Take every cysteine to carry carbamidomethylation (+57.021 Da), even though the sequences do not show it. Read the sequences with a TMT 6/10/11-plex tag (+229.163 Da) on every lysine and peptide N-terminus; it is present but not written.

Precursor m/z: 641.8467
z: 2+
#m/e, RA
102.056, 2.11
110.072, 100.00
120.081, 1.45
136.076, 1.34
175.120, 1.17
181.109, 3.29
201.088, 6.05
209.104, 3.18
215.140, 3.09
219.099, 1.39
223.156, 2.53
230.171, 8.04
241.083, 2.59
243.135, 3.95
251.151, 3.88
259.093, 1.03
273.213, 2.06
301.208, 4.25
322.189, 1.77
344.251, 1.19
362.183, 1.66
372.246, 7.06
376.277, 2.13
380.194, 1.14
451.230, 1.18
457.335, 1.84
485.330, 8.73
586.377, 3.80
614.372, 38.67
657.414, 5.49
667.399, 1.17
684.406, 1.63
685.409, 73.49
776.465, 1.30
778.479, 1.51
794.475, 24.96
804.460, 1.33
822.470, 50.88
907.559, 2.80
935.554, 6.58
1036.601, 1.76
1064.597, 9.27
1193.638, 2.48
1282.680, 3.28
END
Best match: AALEAHLEEA (99%)
Error: +1.6 ppm | Matched intensity: 97% | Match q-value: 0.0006 | Protein match: H-NS histone family protein (PHG180, Q7WXF4) | Position in protein: 12-21 | Protein's organism: Cupriavidus necator | Cleavage: one end was not made by the enzyme | Residues the ladder does not order: none
What each peak is: 102.06 E immonium, 110.07 H immonium, 181.11 int(AH-CO), 201.09 y(2)-H2O+, 209.10 int(AH), 215.14 int(LE-CO), 219.10 y(2)+, 223.16 int(HL-CO), 230.17 whole tag, 241.08 int(EE-H2O), 243.14 int(LE), 251.15 int(HL), 259.09 int(EE), 273.21 a(1)+, 301.21 b(1)+, 322.19 int(AHL), 344.25 a(2)+, 362.18 int(HLE-H2O), 372.25 b(2)+, 380.19 int(HLE), 451.23 int(LEAH), 457.34 a(3)+, 485.33 b(3)+, 586.38 a(4)+, 614.37 b(4)+, 657.41 a(5)+, 667.40 b(5)-H2O+, 685.41 b(5)+, 794.48 a(6)+, 804.46 b(6)-H2O+, 822.47 b(6)+, 907.56 a(7)+, 935.55 b(7)+, 1036.60 a(8)+, 1064.60 b(8)+, 1193.64 b(9)+, 1282.68 p+

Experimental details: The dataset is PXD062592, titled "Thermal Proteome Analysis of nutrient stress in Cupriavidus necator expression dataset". In terms of species, the sample is from Cupriavidus necator H16. Conditions of this sample: strain: H16; material: cells. For digestion, trypsin was used. Spectra were acquired on Q Exactive. Fragment m/z values are singly charged equivalents where a charge could be assigned, and as recorded otherwise.